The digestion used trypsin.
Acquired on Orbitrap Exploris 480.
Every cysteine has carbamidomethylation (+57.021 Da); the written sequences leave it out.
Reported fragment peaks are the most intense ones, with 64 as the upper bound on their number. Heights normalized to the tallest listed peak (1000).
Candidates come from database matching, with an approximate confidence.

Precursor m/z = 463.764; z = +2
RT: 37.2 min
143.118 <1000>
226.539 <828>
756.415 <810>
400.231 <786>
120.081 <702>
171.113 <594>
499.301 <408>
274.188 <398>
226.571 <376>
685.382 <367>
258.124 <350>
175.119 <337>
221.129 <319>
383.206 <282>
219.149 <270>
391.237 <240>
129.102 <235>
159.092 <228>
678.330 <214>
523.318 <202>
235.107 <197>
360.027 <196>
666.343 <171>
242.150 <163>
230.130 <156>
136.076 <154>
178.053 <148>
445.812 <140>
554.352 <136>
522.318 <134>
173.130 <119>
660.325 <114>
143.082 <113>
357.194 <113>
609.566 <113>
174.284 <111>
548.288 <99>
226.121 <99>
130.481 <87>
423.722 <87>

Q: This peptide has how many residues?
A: Length: 8 residues.

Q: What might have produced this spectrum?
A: AVAWVPQR
Reliability: 99%
Also possible: nothing close

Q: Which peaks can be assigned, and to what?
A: a2 = 143.118 | immonium W = 159.092 | b2 = 171.113 | y1 = 175.119 | int(PQ) = 226.121 | int(AW-CO) = 230.130 | b3 = 242.150 | int(AW) = 258.124 | int(VAW) = 357.194 | y3-NH3 = 383.206 | y3 = 400.231 | y4 = 499.301 | y5 = 685.382 | y6 = 756.415

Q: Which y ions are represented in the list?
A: y1, y3, y4, y5 and y6.

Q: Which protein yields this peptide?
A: PROCN-domain-containing protein (DAEQUDRAFT_769279, A0A165LWR8, Daedalea quercina), residues 2179 to 2186; number of other genes with the same peptide: 1.